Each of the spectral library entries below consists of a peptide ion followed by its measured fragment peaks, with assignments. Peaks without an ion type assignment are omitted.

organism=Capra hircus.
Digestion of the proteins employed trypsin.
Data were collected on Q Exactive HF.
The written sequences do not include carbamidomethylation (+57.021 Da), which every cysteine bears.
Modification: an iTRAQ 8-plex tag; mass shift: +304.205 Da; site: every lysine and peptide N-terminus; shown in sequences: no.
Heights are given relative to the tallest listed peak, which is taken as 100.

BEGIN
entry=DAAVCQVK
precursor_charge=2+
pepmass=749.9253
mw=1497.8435
n,m/z,intensidad,asignación
1,101.072,7,immonium Q
2,133.043,14,immonium C(cam)
3,305.210,13,cleaved tag
4,388.163,10,VCQ internal
5,420.236,100,b1
6,451.315,38,y1
7,463.279,13,a2
8,491.273,49,b2
9,534.309,13,a3
10,550.381,12,y2
11,562.311,98,b3
12,661.379,50,b4
13,793.415,7,a5
14,821.405,22,b5
15,921.475,7,a6
16,937.528,6,y5
17,949.467,28,b6
18,1048.535,10,b7
END
Conf.: 0.99